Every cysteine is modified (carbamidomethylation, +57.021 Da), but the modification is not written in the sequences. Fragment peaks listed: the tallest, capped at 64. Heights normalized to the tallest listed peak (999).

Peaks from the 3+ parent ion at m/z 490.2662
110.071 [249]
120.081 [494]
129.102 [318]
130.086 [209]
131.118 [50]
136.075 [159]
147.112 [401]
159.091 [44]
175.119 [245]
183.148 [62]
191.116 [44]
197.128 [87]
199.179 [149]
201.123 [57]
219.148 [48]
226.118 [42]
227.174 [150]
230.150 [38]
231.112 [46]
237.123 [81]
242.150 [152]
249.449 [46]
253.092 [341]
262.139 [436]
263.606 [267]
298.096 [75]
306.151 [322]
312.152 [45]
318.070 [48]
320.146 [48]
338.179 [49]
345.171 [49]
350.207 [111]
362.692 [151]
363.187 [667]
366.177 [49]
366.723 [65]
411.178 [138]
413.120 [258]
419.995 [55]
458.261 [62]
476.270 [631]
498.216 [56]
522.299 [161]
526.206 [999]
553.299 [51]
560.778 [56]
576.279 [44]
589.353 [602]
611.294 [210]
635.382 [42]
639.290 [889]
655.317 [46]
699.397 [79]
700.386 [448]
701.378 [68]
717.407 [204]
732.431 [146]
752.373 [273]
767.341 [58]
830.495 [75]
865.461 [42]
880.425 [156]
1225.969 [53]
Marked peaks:
m/z 110.071: H immonium
m/z 129.102: y1-H2O
m/z 130.086: y1-NH3
m/z 147.112: y1
m/z 199.179: internal IL-CO
m/z 227.174: internal IL
m/z 242.150: internal LQ
m/z 253.092: internal HD
m/z 262.139: y2
m/z 263.606: b4^2
m/z 298.096: internal CH
m/z 320.146: b5^2
m/z 345.171: y3-H2O
m/z 350.207: y6-H2O^2
m/z 363.187: y3
m/z 366.177: internal HDI
m/z 411.178: b3
m/z 413.120: internal CHD
m/z 458.261: y4-H2O
m/z 476.270: y4
m/z 526.206: b4
m/z 589.353: y5
m/z 611.294: a5
m/z 639.290: b5
m/z 699.397: y6-H2O
m/z 700.386: y6-NH3
m/z 717.407: y6
m/z 752.373: b6
m/z 830.495: y7
m/z 880.425: b7
Leading candidate: ICHDILQLLTDK
Estimated probability: 99%
Molecular formula: C64H109N17O20S | Theoretical neutral mass: 1467.7756 Da | Bonds covered: 9 of 11 | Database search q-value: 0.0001 | Species: Toxoplasma gondii | Neutral mass: 1467.777 Da

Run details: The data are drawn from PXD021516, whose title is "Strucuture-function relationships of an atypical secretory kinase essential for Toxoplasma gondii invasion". Species of origin: Toxoplasma gondii GT1. Digest: trypsin. Spectra from Q Exactive Plus.